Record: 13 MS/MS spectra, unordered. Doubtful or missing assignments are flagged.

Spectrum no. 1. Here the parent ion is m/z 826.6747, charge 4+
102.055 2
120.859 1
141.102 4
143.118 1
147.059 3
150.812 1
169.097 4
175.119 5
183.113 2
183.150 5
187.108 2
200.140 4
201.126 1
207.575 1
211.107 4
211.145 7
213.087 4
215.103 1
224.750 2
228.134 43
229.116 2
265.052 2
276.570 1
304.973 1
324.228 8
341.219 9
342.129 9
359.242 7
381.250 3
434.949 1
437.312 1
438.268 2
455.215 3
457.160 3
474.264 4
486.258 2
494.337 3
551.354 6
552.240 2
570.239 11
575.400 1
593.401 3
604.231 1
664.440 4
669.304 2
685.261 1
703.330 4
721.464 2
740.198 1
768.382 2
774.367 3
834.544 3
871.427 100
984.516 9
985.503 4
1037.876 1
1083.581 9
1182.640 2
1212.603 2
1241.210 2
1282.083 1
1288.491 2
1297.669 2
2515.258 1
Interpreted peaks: 175.119 y1+ +R; 359.242 y3+ +AI; 474.264 y4+ +D; 703.330 y6+ +ND; 774.367 y7+ +A; 871.427 y8+ +P; 984.516 y9+ +I; 1083.581 y10+ +V; 1182.640 y11+ +V; 1297.669 y12+ +D; 228.134 b2+ +LN; 341.219 b3+ +I; 438.268 b4+ +P; 551.354 b5+ +I; 664.440 b6+ +I; 721.464 b7+ +G; 834.544 b8+ +I; 211.107 b2-NH3+; 200.140 a2+; 141.102 PA-CO internal; 169.097 PA internal; 183.150 IP-CO internal; 187.108 VD-CO internal; 211.145 IP internal; 213.087 DP internal; 215.103 VD internal; 229.116 ID internal; 324.228 IPI internal; 342.129 PDE internal; 381.250 PIIG internal; 437.312 IPII internal; 455.215 PDEI internal; 457.160 DPDE internal; 494.337 PIIGI internal; 570.239 PDEID internal; 593.401 PIIGIV internal; 669.304 PDEIDV internal; 102.055 immonium E
Peptide call: LNIPIIGIVDTNC[+71.0371]DPDEIDVVIPANDDAIR
Estimated confidence: fairly high
Organism: Bacillus subtilis

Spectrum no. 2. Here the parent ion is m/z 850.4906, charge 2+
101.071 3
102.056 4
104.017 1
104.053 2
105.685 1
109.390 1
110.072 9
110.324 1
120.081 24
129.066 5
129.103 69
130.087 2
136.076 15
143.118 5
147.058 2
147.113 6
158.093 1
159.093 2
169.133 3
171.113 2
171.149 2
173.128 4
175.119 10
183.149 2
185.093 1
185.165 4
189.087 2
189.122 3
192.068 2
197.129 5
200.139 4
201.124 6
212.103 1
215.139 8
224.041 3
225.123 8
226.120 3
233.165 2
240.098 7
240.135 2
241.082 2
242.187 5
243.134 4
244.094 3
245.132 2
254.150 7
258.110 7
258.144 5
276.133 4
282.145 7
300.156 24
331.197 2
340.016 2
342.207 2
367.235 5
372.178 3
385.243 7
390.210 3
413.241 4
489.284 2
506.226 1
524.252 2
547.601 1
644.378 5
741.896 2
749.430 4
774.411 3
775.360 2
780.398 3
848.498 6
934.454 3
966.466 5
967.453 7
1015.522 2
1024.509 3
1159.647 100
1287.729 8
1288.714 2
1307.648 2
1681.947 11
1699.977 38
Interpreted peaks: 175.119 y1+ +R; 390.210 y4+ +SAG; 489.284 y5+ +V; 749.430 y7+ +FL; 848.498 y8+ +V; 1159.647 y11+ +PVD; 1287.729 y12+ +K; 644.378 y12++; 243.134 b2+ +EL; 300.156 b3+ +G; 413.241 b4+ +L; 158.093 y1-NH3+; 225.123 b2-H2O+; 282.145 b3-H2O+; 102.056 a1+; 215.139 a2+; 385.243 a4+; 1699.977 p+; 101.071 AG-CO internal; 129.066 AG internal; 143.118 LG-CO internal; 169.133 PV-CO internal; 171.113 LG internal; 197.129 PV internal; 240.135 VSA-H2O internal; 242.187 LK internal; 258.144 VSA internal; 120.081 immonium F
Peptide call: ELGLKPVDVFLVSAGR
Estimated confidence: high
Organism: Bacillus subtilis
Order not shown by the fragments: E1-L2, P6-D8, F10-L11, S13-G15

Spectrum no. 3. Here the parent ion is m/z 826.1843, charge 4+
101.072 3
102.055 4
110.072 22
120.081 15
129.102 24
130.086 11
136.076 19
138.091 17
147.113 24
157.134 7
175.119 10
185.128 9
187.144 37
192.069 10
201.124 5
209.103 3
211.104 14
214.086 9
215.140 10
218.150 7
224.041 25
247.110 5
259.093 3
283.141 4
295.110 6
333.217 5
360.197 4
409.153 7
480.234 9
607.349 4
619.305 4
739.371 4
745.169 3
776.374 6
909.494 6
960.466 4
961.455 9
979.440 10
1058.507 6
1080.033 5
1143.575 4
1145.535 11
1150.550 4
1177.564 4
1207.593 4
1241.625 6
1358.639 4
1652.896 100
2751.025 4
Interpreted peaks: 147.113 y1+ +K; 218.150 y2+ +A; 739.371 y6+; 909.494 y8+ +AV; 185.128 b2+ +IA; 129.102 y1-H2O+; 130.086 y1-NH3+; 201.124 y2-NH3+; 157.134 a2+; 409.153 C[+71.0371]AY internal; 102.055 immonium E; 110.072 immonium H; 136.076 immonium Y
Peptide call: IAEVAERENLDIIHAHYALPHAVC[+71.0371]AYLAK
Estimated confidence: low

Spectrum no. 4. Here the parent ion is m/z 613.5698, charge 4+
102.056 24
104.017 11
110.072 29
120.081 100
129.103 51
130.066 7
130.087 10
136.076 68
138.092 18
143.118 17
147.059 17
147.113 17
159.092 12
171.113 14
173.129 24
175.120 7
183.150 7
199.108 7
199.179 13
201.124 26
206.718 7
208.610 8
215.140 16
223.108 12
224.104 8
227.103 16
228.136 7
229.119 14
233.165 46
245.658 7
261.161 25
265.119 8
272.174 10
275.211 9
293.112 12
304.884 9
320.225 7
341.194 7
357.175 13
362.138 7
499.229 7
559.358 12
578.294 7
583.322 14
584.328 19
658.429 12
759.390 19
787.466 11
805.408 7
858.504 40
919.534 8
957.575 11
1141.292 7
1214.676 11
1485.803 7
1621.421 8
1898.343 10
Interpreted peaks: 147.113 y1+ +K; 275.211 y2+ +K; 559.358 y6+; 658.429 y7+ +V; 787.466 y8+ +E; 858.504 y9+ +A; 957.575 y10+ +V; 1214.676 y12+ +EQ; 261.161 b2+ +FI; 759.390 b7+; 129.103 y1-H2O+; 130.087 y1-NH3+; 233.165 a2+; 143.118 AV-CO internal; 171.113 AV internal; 201.124 VE-CO internal; 228.136 QV internal; 229.119 VE internal; 265.119 YE-CO internal; 293.112 YE internal; 357.175 EQV internal; 102.056 immonium E; 120.081 immonium F; 136.076 immonium Y
Peptide call: FIVGPC[+71.0371]AVESYEQVAEVAAAAKK
Estimated confidence: fairly high
Organism: Bacillus subtilis

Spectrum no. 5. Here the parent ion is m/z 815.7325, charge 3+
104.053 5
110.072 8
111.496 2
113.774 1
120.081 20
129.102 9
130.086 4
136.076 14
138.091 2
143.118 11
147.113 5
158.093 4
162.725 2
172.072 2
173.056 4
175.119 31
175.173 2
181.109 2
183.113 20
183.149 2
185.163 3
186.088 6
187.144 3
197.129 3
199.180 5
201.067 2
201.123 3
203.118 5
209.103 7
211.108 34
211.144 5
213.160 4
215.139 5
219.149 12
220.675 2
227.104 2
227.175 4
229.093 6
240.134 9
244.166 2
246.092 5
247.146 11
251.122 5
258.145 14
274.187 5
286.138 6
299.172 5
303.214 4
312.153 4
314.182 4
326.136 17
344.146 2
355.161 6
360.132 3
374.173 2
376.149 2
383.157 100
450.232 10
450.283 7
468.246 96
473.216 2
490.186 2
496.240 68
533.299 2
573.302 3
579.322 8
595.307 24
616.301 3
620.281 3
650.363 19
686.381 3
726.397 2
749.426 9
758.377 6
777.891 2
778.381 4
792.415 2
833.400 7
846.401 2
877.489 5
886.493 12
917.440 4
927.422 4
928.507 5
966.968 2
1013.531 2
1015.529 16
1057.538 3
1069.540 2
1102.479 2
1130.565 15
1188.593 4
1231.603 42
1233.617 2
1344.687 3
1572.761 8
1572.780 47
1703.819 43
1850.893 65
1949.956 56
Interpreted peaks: 175.119 y1+ +R; 303.214 y2+ +K; 450.283 y3+ +F; 579.322 y4+ +E; 650.363 y5+ +A; 749.426 y6+ +V; 886.493 y7+ +H; 1015.529 y8+ +E; 1130.565 y9+ +D; 1231.603 y10+ +T; 616.301 y10++; 1344.687 y11+ +I; 758.377 y13++ +GN; 1572.780 y14+ +G; 1703.819 y15+ +M; 1850.893 y16+ +F; 1949.956 y17+ +V; 211.108 b2+ +[Gln->pyro-Glu]-QV; 326.136 b3+ +D; 383.157 b4+ +G; 496.240 b5+ +I; 595.307 b6+ +V; 158.093 y1-NH3+; 777.891 y14-H2O++; 778.381 y14-NH3++; 917.440 y16-NH3++; 966.968 y17-NH3++; 183.113 a2+; 355.161 a4+; 468.246 a5+; 172.072 GN internal; 173.056 DG internal; 185.163 IV-CO internal; 187.144 IT-CO internal; 197.129 IT-H2O internal; 213.160 IV internal; 215.139 IT internal; 219.149 VF-CO internal; 229.093 GGN internal; 246.092 MGG internal; 247.146 VF internal; 286.138 DGI internal; 360.132 MGGN internal; 104.053 immonium M; 110.072 immonium H; 120.081 immonium F
Peptide call: [Gln->pyro-Glu]-QVDGIVFMGGNITDEHVAEFKR
Estimated confidence: high
Organism: Bacillus subtilis
Order not shown by the fragments: Q1-V2, G10-N11

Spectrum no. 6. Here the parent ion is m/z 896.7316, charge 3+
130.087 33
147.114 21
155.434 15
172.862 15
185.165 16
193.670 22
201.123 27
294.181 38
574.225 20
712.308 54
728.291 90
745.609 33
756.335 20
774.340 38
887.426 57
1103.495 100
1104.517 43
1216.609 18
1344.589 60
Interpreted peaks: 147.114 y1+ +K; 294.181 y2+ +F; 728.291 y6+; 574.225 b5+; 774.340 b7+ +TV; 887.426 b8+ +L; 1103.495 b10+ +TD; 130.087 y1-NH3+; 756.335 b7-H2O+; 1344.589 p++; 201.123 TV internal
Peptide call: SGEHYTVLTDIQGMEDALGDM[Oxidation]DFK
Estimated confidence: low
Not ruled out: SGEHYTVLTDIQGM[Oxidation]EDALGDMDFK, low
Localization is not certain.
Organism: Bacillus subtilis

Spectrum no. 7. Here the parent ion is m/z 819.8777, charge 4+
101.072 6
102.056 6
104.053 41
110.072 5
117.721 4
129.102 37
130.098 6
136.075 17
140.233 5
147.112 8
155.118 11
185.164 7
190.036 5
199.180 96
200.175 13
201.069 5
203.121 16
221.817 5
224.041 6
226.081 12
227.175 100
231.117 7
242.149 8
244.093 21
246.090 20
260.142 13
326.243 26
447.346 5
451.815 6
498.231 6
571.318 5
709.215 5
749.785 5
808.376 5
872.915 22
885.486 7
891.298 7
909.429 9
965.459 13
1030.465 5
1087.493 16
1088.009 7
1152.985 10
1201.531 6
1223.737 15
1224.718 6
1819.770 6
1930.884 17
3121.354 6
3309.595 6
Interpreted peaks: 147.112 y1+ +K; 872.915 y13++; 965.459 y15++ +NA; 227.175 b2+ +IL; 326.243 b3+ +V; 129.102 y1-H2O+; 1201.531 b11-NH3+; 199.180 a2+; 203.121 VM-CO internal; 226.081 NE-H2O internal; 231.117 VM internal; 242.149 LQ internal; 244.093 NE internal; 246.090 MN internal; 101.072 immonium Q; 102.056 immonium E; 104.053 immonium M; 136.075 immonium Y
Peptide call: ILVMNEDGTMNENALQYQGMDRFEC[+71.0371]RK
Estimated confidence: low

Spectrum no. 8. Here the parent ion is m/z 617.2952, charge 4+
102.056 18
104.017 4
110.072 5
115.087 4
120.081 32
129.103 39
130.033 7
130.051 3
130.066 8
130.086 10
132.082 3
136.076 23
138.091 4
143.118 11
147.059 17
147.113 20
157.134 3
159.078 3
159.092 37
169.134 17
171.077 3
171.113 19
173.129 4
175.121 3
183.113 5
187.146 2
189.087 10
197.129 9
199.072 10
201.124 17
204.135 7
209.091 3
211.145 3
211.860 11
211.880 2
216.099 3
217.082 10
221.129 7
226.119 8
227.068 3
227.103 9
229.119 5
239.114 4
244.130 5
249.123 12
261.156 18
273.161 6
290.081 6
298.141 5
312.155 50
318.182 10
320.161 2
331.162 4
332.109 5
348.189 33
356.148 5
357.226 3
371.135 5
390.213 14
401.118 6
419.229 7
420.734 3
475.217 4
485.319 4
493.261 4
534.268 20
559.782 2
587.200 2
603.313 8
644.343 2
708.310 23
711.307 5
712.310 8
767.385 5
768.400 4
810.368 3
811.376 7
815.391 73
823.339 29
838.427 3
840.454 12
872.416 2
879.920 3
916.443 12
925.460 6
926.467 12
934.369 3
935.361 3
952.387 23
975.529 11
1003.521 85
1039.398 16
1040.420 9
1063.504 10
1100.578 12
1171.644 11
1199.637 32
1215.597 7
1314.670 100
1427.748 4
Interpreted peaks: 147.113 y1+ +K; 261.156 y2+ +N; 348.189 y3+ +S; 534.268 y4+ +W; 708.310 y5+ +C[+71.0371]; 823.339 y6+ +D; 952.387 y7+ +E; 1039.398 y8+ +S; 357.226 b3+ +RIS; 485.319 b4+ +K; 840.454 b7+ +PEE; 420.734 b7++; 1003.521 b8+ +Y; 1100.578 b9+ +P; 1199.637 b10+ +V; 1314.670 b11+ +D; 1427.748 b12+ +L; 879.920 b15++ +SED; 129.103 y1-H2O+; 130.086 y1-NH3+; 244.130 y2-NH3+; 331.162 y3-NH3+; 934.369 y7-H2O+; 935.361 y7-NH3+; 493.261 b8-H2O++; 975.529 a8+; 1171.644 a10+; 169.134 PV-CO internal; 173.129 IS-CO internal; 183.113 IS-H2O internal; 189.087 SE-CO internal; 197.129 PV internal; 199.072 SE-H2O internal; 201.124 IS internal; 209.091 PE-H2O internal; 217.082 SE internal; 227.103 PE internal; 229.119 DL internal; 290.081 DC[+71.0371] internal; 312.155 PVD internal; 332.109 SED internal; 356.148 PEE internal; 475.217 YPVD internal; 102.056 immonium E; 136.076 immonium Y; 159.092 immonium W
Peptide call: RISKPEEYPVDLSEDC[+71.0371]WSNK
Estimated confidence: fairly high
Organism: Bacillus subtilis

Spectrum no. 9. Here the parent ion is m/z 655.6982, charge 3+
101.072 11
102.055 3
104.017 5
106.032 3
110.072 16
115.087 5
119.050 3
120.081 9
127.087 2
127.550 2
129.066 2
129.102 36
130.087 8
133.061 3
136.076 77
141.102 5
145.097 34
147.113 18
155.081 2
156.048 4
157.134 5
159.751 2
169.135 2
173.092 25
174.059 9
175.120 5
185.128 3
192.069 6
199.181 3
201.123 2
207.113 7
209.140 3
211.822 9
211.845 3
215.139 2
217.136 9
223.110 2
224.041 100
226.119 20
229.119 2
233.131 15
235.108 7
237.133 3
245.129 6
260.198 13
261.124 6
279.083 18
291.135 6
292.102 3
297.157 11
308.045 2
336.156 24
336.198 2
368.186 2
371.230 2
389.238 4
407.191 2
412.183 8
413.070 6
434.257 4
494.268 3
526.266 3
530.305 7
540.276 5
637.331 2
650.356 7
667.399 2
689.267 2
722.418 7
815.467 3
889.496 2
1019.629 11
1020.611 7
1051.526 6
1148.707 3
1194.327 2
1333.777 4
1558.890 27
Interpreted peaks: 147.113 y1+ +K; 260.198 y2+ +I; 389.238 y3+ +E; 1019.629 y9+; 1333.777 y12+ +ADK; 667.399 y12++; 1558.890 y14+ +PQ; 815.467 y15++ +A; 173.092 b2+ +TA; 336.156 b3+ +Y; 407.191 b4+ +A; 129.102 y1-H2O+; 130.087 y1-NH3+; 371.230 y3-H2O+; 722.418 y13-H2O++; 155.081 b2-H2O+; 145.097 a2+; 297.157 APQ internal; 412.183 PQAD internal; 540.276 PQADK internal; 637.331 PQADKP internal; 101.072 immonium Q; 102.055 immonium E; 110.072 immonium H; 136.076 immonium Y
Peptide call: TAYAPQADKPGLHLIEIK
Estimated confidence: fairly high
Organism: Bacillus subtilis
Order not shown by the fragments: T1-A2, P5-Q6, A7-K9, P10-I15

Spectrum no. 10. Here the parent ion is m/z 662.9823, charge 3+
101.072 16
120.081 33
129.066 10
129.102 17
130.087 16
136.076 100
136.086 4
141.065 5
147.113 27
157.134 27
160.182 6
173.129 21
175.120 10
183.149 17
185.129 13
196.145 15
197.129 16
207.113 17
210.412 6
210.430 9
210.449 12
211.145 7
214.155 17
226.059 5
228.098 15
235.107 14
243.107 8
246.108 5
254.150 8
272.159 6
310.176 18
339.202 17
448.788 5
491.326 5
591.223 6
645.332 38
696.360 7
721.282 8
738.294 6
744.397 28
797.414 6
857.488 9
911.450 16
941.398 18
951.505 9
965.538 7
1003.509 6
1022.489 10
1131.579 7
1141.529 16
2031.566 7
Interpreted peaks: 147.113 y1+ +K; 310.176 y2+ +Y; 696.360 y6+; 797.414 y7+ +T; 911.450 y8+ +N; 246.108 b3+ +SGT; 591.223 b6+ +ESE; 738.294 b7+ +F; 129.102 y1-H2O+; 130.087 y1-NH3+; 1022.489 y9-NH3+; 228.098 b3-H2O+; 339.202 PLQ internal; 101.072 immonium Q; 120.081 immonium F; 136.076 immonium Y
Peptide call: SGTESEFPLQNTGSLEYK
Estimated confidence: fairly high
Organism: Bacillus subtilis
Order not shown by the fragments: S1-T3, E4-E6, P8-Q10, G13-E16

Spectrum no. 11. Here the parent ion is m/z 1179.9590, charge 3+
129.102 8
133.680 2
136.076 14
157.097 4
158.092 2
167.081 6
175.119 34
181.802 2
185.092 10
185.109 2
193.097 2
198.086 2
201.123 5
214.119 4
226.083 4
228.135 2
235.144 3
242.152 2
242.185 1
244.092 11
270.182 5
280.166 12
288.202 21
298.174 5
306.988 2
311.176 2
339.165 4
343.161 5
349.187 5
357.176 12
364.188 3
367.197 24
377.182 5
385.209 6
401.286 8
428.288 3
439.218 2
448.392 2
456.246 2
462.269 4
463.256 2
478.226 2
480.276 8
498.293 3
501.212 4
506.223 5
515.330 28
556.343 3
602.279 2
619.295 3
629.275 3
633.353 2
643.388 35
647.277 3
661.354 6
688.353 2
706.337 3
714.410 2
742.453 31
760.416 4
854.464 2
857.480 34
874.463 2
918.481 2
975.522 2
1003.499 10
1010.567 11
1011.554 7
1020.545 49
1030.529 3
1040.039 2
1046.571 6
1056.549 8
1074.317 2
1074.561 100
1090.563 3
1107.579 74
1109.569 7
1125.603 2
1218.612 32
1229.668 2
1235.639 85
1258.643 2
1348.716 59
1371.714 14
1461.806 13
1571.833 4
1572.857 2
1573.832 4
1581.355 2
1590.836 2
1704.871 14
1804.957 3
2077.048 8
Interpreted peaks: 175.119 y1+ +R; 288.202 y2+ +I; 401.286 y3+ +L; 515.330 y4+ +N; 643.388 y5+ +Q; 742.453 y6+ +V; 857.480 y7+ +D; 1020.545 y8+ +Y; 1107.579 y9+ +S; 1235.639 y10+ +Q; 1348.716 y11+ +I; 1461.806 y12+ +L; 1590.836 y13+ +E; 1704.871 y14+ +N; 242.185 b2+ +KI; 428.288 b4+ +SV; 556.343 b5+ +Q; 714.410 b7+ +GT; 918.481 b9+ +GM[Oxidation]; 1074.561 b11+ +GV; 1258.643 b13+ +PS; 1371.714 b14+ +I; 1571.833 b16+ +SI; 2077.048 b20+; 158.092 y1-NH3+; 1090.563 y9-NH3+; 1218.612 y10-NH3+; 1572.857 y13-H2O+; 1573.832 y13-NH3+; 854.464 b9-CH4SO+; 1010.567 b11-CH4SO+; 1056.549 b11-H2O+; 1030.529 b20-NH3++; 129.102 GV-CO internal; 157.097 GV internal; 167.081 PS-H2O internal; 185.092 PS internal; 201.123 IS internal; 214.119 VN internal; 226.083 NE-H2O internal; 228.135 VQ internal; 244.092 NE internal; 280.166 PSI-H2O internal; 298.174 PSI internal; 339.165 NEL-H2O internal; 343.161 VNE internal; 357.176 NEL internal; 364.188 SIY internal; 377.182 YVN internal; 385.209 PSIS internal; 456.246 VNEL internal; 463.256 SIYV internal; 498.293 PSISI internal; 506.223 YVNE internal; 661.354 PSISIY internal; 136.076 immonium Y
Peptide call: KISVQGTGM[Oxidation]GVPSISIYVNELIQSYDVQNLIR
Estimated confidence: high
Organism: Bacillus subtilis
Order not shown by the fragments: K1-I2, S3-V4, G6-T7, G8-M9, G10-V11, P12-S13, S15-I16, Y17-V18

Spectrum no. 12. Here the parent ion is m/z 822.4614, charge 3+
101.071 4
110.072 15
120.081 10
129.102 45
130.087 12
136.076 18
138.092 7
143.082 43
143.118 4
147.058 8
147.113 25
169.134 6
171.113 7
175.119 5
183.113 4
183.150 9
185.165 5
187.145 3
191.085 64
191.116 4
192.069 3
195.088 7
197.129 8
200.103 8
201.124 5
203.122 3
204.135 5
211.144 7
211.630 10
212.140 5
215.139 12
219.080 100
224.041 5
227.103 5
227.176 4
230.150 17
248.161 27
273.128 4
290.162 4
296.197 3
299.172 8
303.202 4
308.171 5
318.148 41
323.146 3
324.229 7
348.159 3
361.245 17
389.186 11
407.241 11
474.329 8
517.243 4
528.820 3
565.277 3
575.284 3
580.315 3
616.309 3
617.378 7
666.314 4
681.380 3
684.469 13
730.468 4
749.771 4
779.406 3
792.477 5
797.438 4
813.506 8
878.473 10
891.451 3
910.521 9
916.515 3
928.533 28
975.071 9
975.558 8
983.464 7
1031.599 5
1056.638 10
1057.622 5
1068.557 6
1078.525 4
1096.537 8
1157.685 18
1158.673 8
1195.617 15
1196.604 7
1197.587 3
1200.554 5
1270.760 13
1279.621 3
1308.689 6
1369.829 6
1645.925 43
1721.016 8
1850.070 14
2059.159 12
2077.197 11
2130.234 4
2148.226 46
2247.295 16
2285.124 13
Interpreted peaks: 147.113 y1+ +K; 248.161 y2+ +T; 361.245 y3+ +L; 474.329 y4+ +I; 684.469 y6+ +PI; 813.506 y7+ +E; 928.533 y8+ +D; 1056.638 y9+ +K; 528.820 y9++; 1157.685 y10+ +T; 1270.760 y11+ +I; 1369.829 y12+ +V; 792.477 y14++ +TI; 1721.016 y15+ +H; 1850.070 y16+ +E; 975.071 y17++ +V; 2077.197 y18+ +Q; 2148.226 y19+ +A; 2247.295 y20+ +V; 749.771 y20+++; 219.080 b2+ +SM; 318.148 b3+ +V; 389.186 b4+ +A; 517.243 b5+ +Q; 616.309 b6+ +V; 983.464 b9+ +EHT; 1096.537 b10+ +I; 1195.617 b11+ +V; 1308.689 b12+ +I; 891.451 b16++; 129.102 y1-H2O+; 130.087 y1-NH3+; 230.150 y2-H2O+; 910.521 y8-H2O+; 2059.159 y18-H2O+; 2130.234 y19-H2O+; 1078.525 b10-H2O+; 191.085 a2+; 1068.557 a10+; 143.118 VA-CO internal; 171.113 VA internal; 183.150 PI-CO internal; 187.145 TI-CO internal; 197.129 TI-H2O internal; 200.103 AQ internal; 211.144 PI internal; 215.139 TI internal; 227.103 EP internal; 227.176 II internal; 299.172 VAQ internal; 324.229 PII internal; 101.071 immonium Q; 110.072 immonium H
Peptide call: SMVAQVEHTIVITKDEPIILTK
Estimated confidence: high
Organism: Bacillus subtilis
Order not shown by the fragments: S1-M2, P17-I18

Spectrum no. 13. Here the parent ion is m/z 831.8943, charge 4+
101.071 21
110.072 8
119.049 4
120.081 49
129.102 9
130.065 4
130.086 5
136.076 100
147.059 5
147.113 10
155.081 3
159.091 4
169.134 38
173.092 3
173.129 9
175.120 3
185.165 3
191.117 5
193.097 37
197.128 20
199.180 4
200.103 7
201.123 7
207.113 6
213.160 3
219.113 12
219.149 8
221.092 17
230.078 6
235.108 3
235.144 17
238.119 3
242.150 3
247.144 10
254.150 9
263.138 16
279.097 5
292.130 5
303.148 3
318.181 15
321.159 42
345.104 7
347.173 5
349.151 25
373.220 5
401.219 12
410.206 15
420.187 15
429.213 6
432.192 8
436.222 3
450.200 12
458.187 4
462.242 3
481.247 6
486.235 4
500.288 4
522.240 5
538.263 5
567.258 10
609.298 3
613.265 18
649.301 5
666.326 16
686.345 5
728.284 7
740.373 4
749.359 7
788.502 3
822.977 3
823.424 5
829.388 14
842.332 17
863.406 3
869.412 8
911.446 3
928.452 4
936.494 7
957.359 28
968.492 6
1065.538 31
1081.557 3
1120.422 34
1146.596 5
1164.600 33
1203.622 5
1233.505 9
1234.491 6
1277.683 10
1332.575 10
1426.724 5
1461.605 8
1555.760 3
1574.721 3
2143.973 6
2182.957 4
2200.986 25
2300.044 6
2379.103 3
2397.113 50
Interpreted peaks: 147.113 y1+ +K; 321.159 y2+ +C[+71.0371]; 450.200 y3+ +E; 613.265 y4+ +Y; 728.284 y5+ +D; 842.332 y6+ +N; 957.359 y7+ +D; 1120.422 y8+ +Y; 1233.505 y9+ +L; 1332.575 y10+ +V; 1461.605 y11+ +E; 1574.721 y12+ +L; 2143.973 y17+; 2200.986 y18+ +G; 2300.044 y19+ +V; 2397.113 y20+ +P; 221.092 b2+ +GY; 349.151 b3+ +Q; 420.187 b4+ +A; 567.258 b5+ +F; 666.326 b6+ +V; 829.388 b7+ +Y; 928.452 b8+ +V; 129.102 y1-H2O+; 130.086 y1-NH3+; 303.148 y2-H2O+; 432.192 y3-H2O+; 2182.957 y18-H2O+; 2379.103 y20-H2O+; 649.301 b6-NH3+; 193.097 a2+; 169.134 VP-CO internal; 185.165 VL-CO internal; 191.117 AF-CO internal; 197.128 VP internal; 200.103 QA internal; 213.160 VL internal; 219.113 AF internal; 219.149 FV-CO internal; 230.078 DN internal; 235.144 VY-CO internal; 247.144 FV internal; 254.150 PVG internal; 263.138 VY internal; 279.097 YD internal; 292.130 YQ internal; 318.181 AFV internal; 345.104 DND internal; 347.173 QAF internal; 401.219 PVGF internal; 410.206 FVY internal; 481.247 AFVY internal; 500.288 PVGFV internal; 101.071 immonium Q; 110.072 immonium H; 120.081 immonium F; 136.076 immonium Y
Peptide call: GYQAFVYVPVGFVADHLEVLYDNDYEC[+71.0371]K
Estimated confidence: fairly high
Organism: Bacillus subtilis

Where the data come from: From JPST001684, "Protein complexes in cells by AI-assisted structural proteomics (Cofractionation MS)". Species sampled: Bacillus subtilis subsp. subtilis str. 168. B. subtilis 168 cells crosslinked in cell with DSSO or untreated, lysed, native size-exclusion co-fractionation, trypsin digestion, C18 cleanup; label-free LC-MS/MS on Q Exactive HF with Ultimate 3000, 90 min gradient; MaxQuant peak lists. Protease for the digest: trypsin.